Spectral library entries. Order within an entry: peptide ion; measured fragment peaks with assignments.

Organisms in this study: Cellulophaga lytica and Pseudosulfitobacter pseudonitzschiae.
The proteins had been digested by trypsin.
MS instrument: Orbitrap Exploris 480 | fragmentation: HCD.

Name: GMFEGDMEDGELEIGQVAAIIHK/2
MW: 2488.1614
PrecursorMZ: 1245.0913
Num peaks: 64
110.072 11 immonium H
120.081 28 immonium F
129.102 9 y1-H2O+
249.124 7 FE-CO internal
251.152 13 IH internal
266.163 16 y2-H2O+
277.119 24 FE internal
284.172 55 y2+
291.118 8
334.139 11 FEG internal
336.138 18 b3+
339.132 7
376.120 8 DME internal
397.256 54 y3+
449.166 20 FEGD internal
465.181 14 b4+
510.339 26 y4+
540.314 6
581.377 27 y5+
619.216 17 b6-H2O+
637.223 23 b6+
652.413 47 y6+
692.275 9
721.258 8
750.258 10 b7-H2O+
751.479 24 y7+
768.273 14 b7+
782.435 7
787.402 8
790.461 9
824.277 10
879.543 12 y8+
897.305 10 b8+
898.320 7
903.528 6
936.563 100 y9+
1012.331 11 b9+
1013.002 11 y19++
1013.520 9
1049.645 56 y10+
1078.022 8
1151.064 11 y21++
1178.693 48 y11+
1180.403 9 b11-H2O+
1198.406 11 b11+
1213.188 11
1228.615 8
1236.092 10 precursor-H2O++
1236.596 23 precursor-H2O++ M+1
1291.780 43 y12+
1311.493 6 b12+
1420.827 11 y13+
1421.803 6
1477.842 37 y14+
1553.621 7 b14+
1592.868 28 y15+
1594.827 7
1701.721 6
1721.898 17 y16+
1722.926 12
1723.896 8
1852.938 8 y17+
2025.052 8
2026.011 7
Probability correct: 99%

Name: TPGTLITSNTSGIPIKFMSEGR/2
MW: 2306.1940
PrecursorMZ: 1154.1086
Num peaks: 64
128.239 13
128.281 6
128.294 21
128.350 7
159.091 5
171.113 6 a2+
232.141 14 y2+
238.118 4 b3-H2O+
256.130 6 b3+
339.166 5 b4-H2O+
357.178 10 b4+
369.215 10 PGTL internal
442.268 7 a5+
448.215 13 y4+
452.251 21 b5-H2O+
470.261 23 b5+
482.298 9 PGTLI internal
555.352 14 a6+
565.334 22 b6-H2O+
579.255 15 y5+
583.345 25 b6+
666.384 7 b7-H2O+
684.394 11 b7+
726.322 23 y6+
854.421 21 y7+
862.939 8 y16++
885.470 6 b9+
919.481 8 y17++
976.026 8 y18++
986.519 5 b10+
1026.535 4 y19++
1046.554 6 y9-H2O+
1055.063 18 y20++
1055.554 26
1056.035 8
1064.556 100 y9+
1103.590 16 y21++
1104.568 6
1112.566 8 b12-H2O+
1123.096 5
1123.584 6
1130.581 4 b12+
1132.098 27
1136.097 7
1136.593 14
1145.097 34 precursor-H2O++
1145.597 65 precursor-NH3++
1146.574 12
1148.573 5
1177.643 5 y10+
1225.636 8 b13-H2O+
1234.662 15 y11+
1243.656 22 b13+
1298.683 6
1299.162 6
1321.697 20 y12+
1348.712 6
1422.747 14 y13+
1536.781 14 y14+
1623.821 19 y15+
1724.875 31 y16+
1725.857 27
1726.806 6
1837.946 11 y17+
Probability correct: 99%